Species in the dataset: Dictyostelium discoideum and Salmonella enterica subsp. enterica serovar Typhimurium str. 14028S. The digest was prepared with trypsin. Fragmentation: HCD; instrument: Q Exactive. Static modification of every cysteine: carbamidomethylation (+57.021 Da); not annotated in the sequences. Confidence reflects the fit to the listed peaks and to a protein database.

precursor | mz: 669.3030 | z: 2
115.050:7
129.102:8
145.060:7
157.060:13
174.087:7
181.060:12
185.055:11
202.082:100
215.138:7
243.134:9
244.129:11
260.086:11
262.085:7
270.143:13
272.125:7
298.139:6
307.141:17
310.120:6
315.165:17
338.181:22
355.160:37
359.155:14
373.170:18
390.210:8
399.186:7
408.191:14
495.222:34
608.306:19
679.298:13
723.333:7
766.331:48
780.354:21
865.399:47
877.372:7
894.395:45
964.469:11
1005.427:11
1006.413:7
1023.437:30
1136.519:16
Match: SNLENGDISTCK (very strong)
Mods: only the fixed ones | Molecular formula: C52H88N16O23S | Error: -1.1 ppm | Intensity explained: 59% | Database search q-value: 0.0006 | Species: Dictyostelium discoideum | Neutral mass: 1336.591 Da
Ion assignments:
307.14,y2
408.19,y3
495.22,y4
608.31,y5
723.33,y6
780.35,y7
894.40,y8
1023.44,y9
1136.52,y10
202.08,b2
315.17,b3
129.10,y1-H2O
877.37,y8-NH3
1005.43,y9-H2O
1006.41,y9-NH3
185.06,b2-NH3
298.14,b3-NH3
174.09,a2
215.14,LE-CO internal
243.13,LE internal
262.09,TC internal
373.17,GDIS internal